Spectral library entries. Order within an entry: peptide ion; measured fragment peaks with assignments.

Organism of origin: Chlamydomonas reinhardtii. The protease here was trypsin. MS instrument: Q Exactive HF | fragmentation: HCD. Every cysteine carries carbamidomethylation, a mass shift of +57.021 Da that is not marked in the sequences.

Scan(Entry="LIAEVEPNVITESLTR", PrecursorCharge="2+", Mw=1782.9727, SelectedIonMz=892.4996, mz_array=np.array([125.514, 129.102, 130.087, 136.076, 147.113, 157.134, 158.092, 159.092, 171.112, 173.092, 175.119, 183.113, 183.149, 184.108, 185.128, 186.123, 197.129, 199.180, 201.087, 201.124, 211.108, 212.103, 213.087, 213.160, 214.155, 215.139, 227.175, 229.117, 233.165, 254.150, 259.140, 262.119, 267.109, 272.160, 298.212, 300.156, 311.172, 314.169, 323.135, 342.204, 371.194, 394.210, 413.243, 422.205, 424.257, 427.256, 429.198, 476.283, 605.329, 706.372, 819.461, 828.465, 918.525, 1032.579, 1085.592, 1111.628, 1112.594, 1129.621, 1240.649, 1258.676, 1357.721, 1486.765, 1487.790, 1557.810]), intensity_array=np.array([623, 960, 504, 1634, 935, 914, 729, 511, 575, 1486, 4176, 1081, 498, 515, 1631, 669, 729, 6739, 5265, 1264, 626, 2290, 488, 488, 654, 799, 5880, 2089, 567, 504, 513, 556, 507, 647, 2454, 2605, 2563, 1808, 519, 837, 601, 629, 605, 726, 564, 904, 674, 1853, 502, 1672, 1688, 1525, 949, 693, 615, 724, 571, 9999, 801, 3057, 1834, 490, 588, 1821]), ann=["", "", "", "", "", "internal IA-CO", "y1-NH3", "", "", "internal AE-CO", "y1", "internal SL-H2O", "", "internal PN-CO", "internal IA", "", "internal IT-H2O", "a2", "internal AE", "internal SL", "internal EV-H2O", "internal PN", "", "internal VI", "", "internal IT", "b2", "internal EV", "", "", "y2-NH3", "", "", "", "b3", "internal AEV", "internal PNV", "internal IAE", "", "", "", "", "", "", "internal PNVI", "b4", "internal AEVE", "y4", "y5", "y6", "y7", "", "y8", "y9", "", "", "y10-NH3", "y10", "y11-H2O", "y11", "y12", "y13", "", "y14"])
Reliability: 99%

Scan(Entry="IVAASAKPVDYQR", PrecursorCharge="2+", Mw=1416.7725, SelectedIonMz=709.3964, mz_array=np.array([106.031, 110.071, 112.088, 116.052, 120.081, 122.691, 129.102, 136.075, 158.093, 167.955, 173.128, 175.119, 185.165, 201.124, 209.217, 212.140, 213.160, 276.360, 284.197, 393.666, 466.239, 692.380, 750.381, 777.386, 905.486, 993.491, 1159.932, 1205.622]), intensity_array=np.array([1615, 5980, 2933, 1631, 2246, 2036, 8307, 3218, 2715, 1709, 6080, 9999, 5845, 4321, 1894, 1879, 5645, 2076, 3746, 1930, 4509, 2511, 2295, 7882, 3601, 1987, 2315, 2893]), ann=["", "", "Imm-R-NH3", "", "", "", "", "Imm-Y", "y1-NH3", "", "", "y1", "a2", "", "", "", "b2", "", "b3", "", "y3", "", "", "y6", "y7", "", "", "y11"])
Reliability: 99%

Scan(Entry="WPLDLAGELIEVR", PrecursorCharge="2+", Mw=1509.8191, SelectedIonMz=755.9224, mz_array=np.array([110.072, 114.092, 115.087, 116.071, 120.081, 129.103, 130.065, 132.081, 135.081, 158.093, 159.092, 169.134, 170.060, 175.119, 183.149, 187.073, 197.129, 198.129, 200.143, 201.124, 211.145, 213.089, 229.120, 239.117, 242.150, 255.146, 256.145, 258.109, 267.113, 272.173, 274.187, 284.140, 296.140, 300.156, 326.171, 328.192, 342.206, 343.201, 352.201, 371.195, 397.222, 399.268, 411.265, 413.247, 415.262, 427.266, 429.277, 439.257, 467.235, 495.227, 500.354, 512.259, 629.401, 685.390, 699.402, 738.404, 739.423, 815.459, 886.501, 999.581, 1114.613, 1227.690, 1324.746, 1325.729]), intensity_array=np.array([1482, 883, 654, 991, 2087, 1318, 3480, 1891, 2205, 1395, 8587, 1145, 9999, 5161, 4004, 688, 1433, 845, 800, 1174, 1716, 747, 1456, 2222, 761, 1645, 1687, 849, 806, 939, 5770, 1137, 659, 1867, 6303, 1791, 4943, 724, 2060, 730, 1240, 1934, 656, 809, 1578, 1841, 641, 840, 767, 906, 637, 632, 1429, 697, 936, 1613, 644, 3555, 5217, 4091, 4027, 2171, 1595, 1987]), ann=["", "", "", "", "", "", "", "", "", "y1-NH3", "Imm-W", "", "", "y1", "", "", "", "", "", "", "", "", "", "", "internal LAG", "", "a2", "internal AGE", "", "", "y2", "b2", "", "internal DLA", "internal PLD", "", "", "", "", "internal LAGE", "b3", "", "", "", "", "", "", "internal PLDL", "", "", "", "b4", "y5", "", "", "", "", "y7", "y8", "y9", "y10", "y11", "y12", ""])
Reliability: 99%

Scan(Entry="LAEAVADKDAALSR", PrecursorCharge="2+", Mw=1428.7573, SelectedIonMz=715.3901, mz_array=np.array([102.056, 110.072, 112.087, 113.894, 115.087, 123.253, 129.103, 143.118, 147.113, 157.134, 158.092, 173.092, 175.119, 183.112, 185.129, 186.088, 201.087, 211.107, 214.052, 226.119, 228.134, 239.149, 261.157, 262.151, 272.125, 300.155, 314.173, 327.204, 356.687, 357.177, 367.633, 368.230, 371.203, 372.188, 385.209, 430.279, 517.307, 698.374, 760.433, 875.462, 946.489, 1045.559, 1049.815]), intensity_array=np.array([1370, 2180, 2362, 1029, 1283, 1069, 4799, 1241, 2247, 4354, 1686, 1337, 9999, 1611, 7645, 1090, 4803, 1507, 1169, 2103, 6294, 1056, 1753, 3215, 3212, 1773, 3391, 1144, 1085, 1523, 1349, 1588, 2076, 1618, 3230, 1787, 5401, 2245, 3269, 2777, 5318, 2585, 1339]), ann=["Imm-E", "", "Imm-R-NH3", "", "", "", "", "", "", "a2", "y1-NH3", "internal AE-CO", "y1", "", "b2", "", "internal AE", "", "", "", "", "", "", "y2", "internal AEA", "internal EAV", "b3", "", "", "internal AVAD", "", "", "", "", "b4", "", "y5", "", "y7", "y8", "y9", "y10", ""])
Reliability: 99%